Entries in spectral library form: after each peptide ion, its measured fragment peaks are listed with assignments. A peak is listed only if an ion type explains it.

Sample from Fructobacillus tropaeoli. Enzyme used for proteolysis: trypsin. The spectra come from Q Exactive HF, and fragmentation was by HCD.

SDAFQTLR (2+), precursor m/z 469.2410
60.045 255 a(1)+
84.045 67 immonium Q-NH3
86.097 759 immonium L/I
88.040 42 immonium D
101.071 119 immonium Q
120.081 577 immonium F
158.092 57 y(1)-NH3+
175.071 454 a(2)+
175.119 361 y(1)+
187.144 36 TL-CO internal
191.118 262 AF-CO internal
203.066 999 b(2)+
215.139 44 TL internal
219.112 62 AF internal
246.108 70 a(3)+
256.090 48 b(3)-H2O+
274.103 377 b(3)+
276.133 74 FQ internal
288.204 118 y(2)+
372.223 44 y(3)-NH3+
389.251 384 y(3)+
499.298 104 y(4)-H2O+
500.285 154 y(4)-NH3+
517.309 687 y(4)+
664.377 341 y(5)+
735.414 204 y(6)+
Assignment confidence: confident, 99%

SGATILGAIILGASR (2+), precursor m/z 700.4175
74.061 40 immonium T
86.097 999 immonium L/I
145.061 120 b(2)+
155.081 45 AT-H2O internal
173.092 68 AT internal
175.119 113 y(1)+
187.144 129 TI-CO internal
197.128 53 TI-H2O internal
215.139 101 TI internal
216.098 221 b(3)+
227.174 35 IL internal
242.151 59 LGA internal
262.150 58 y(2)+
299.135 682 b(4)-H2O+
317.145 301 b(4)+
329.182 39 LGAS internal
333.188 43 y(3)+
355.234 56 ILGA internal
390.209 239 y(4)+
402.234 115 a(5)+
412.218 546 b(5)-H2O+
430.230 163 b(5)+
503.292 136 y(5)+
525.300 96 b(6)-H2O+
582.319 34 b(7)-H2O+
616.376 160 y(6)+
653.363 34 b(8)-H2O+
729.462 115 y(7)+
800.498 76 y(8)+
857.520 226 y(9)+
970.604 62 y(10)+
Assignment confidence: confident, 99%

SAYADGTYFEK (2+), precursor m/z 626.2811
60.045 41 a(1)+
74.061 13 immonium T
84.045 15 immonium E-H2O
84.081 49 immonium K-NH3
102.055 11 immonium E
120.081 14 immonium F
129.102 80 y(1)-H2O+
130.086 31 y(1)-NH3+
131.082 272 a(2)+
136.076 999 immonium Y
147.113 93 y(1)+
159.077 122 b(2)+
207.113 181 AY-CO internal
235.108 68 AY internal
258.144 30 y(2)-H2O+
274.105 15 DGT internal
276.155 35 y(2)+
277.119 44 FE internal
304.128 25 b(3)-H2O+
322.140 75 b(3)+
350.134 26 YAD internal
423.225 76 y(3)+
586.284 15 y(4)+
744.351 32 y(6)+
859.385 13 y(7)+
Assignment confidence: confident, 99%

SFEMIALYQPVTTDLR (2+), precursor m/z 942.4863
70.066 240 immonium P
72.081 144 immonium V
74.061 47 immonium T
84.045 55 immonium E-H2O
86.097 349 immonium L/I
101.071 60 immonium Q
102.055 82 immonium E
104.053 45 immonium M
120.081 112 immonium F
136.075 70 immonium Y
175.119 260 y(1)+
185.129 65 IA internal
201.123 61 VT internal
207.113 474 a(2)+
217.136 67 MI-CO internal
233.096 46 EM-CO internal
235.108 646 b(2)+
245.130 52 MI internal
261.090 169 EM internal
277.118 95 FE internal
288.203 619 y(2)+
292.128 67 YQ internal
316.169 81 MIA internal
346.138 111 b(3)-H2O+
356.161 60 EMI-H2O internal
364.150 999 b(3)+
374.174 84 EMI internal
403.228 50 y(3)+
408.156 60 FEM internal
467.195 54 a(4)+
495.190 346 b(4)+
580.277 50 a(5)+
590.263 83 b(5)-H2O+
605.321 55 y(5)+
608.274 75 b(5)+
661.299 96 b(6)-H2O+
679.310 109 b(6)+
801.443 204 y(7)+
Assignment confidence: confident, 99%

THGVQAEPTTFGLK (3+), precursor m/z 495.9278
70.066 767 immonium P
72.081 831 immonium V
74.061 154 y(1)++
84.045 893 immonium E-H2O
84.081 197 immonium K-NH3
86.097 814 immonium L/I
101.071 280 immonium Q
102.055 999 immonium E
110.072 247 immonium H
120.081 239 immonium F
129.102 244 y(1)-H2O+
130.087 141 y(1)-NH3+
143.117 56 GL-CO internal
147.113 222 y(1)+
171.113 112 GL internal
173.092 78 AE-CO internal
183.077 48 AE-H2O internal
195.087 73 HG internal
199.107 76 PT internal
201.087 174 AE internal
239.114 224 b(2)+
296.135 176 b(3)+
306.144 72 TFG internal
317.218 130 y(3)+
367.209 81 a(4)+
382.216 54 y(7)++
395.206 233 b(4)+
464.285 100 y(4)+
523.263 188 b(5)+
565.336 117 y(5)+
576.286 52 b(6)-H2O+
577.276 82 b(6)-NH3+
594.300 226 b(6)+
666.385 123 y(6)+
763.438 211 y(7)+
Assignment confidence: confident, 99%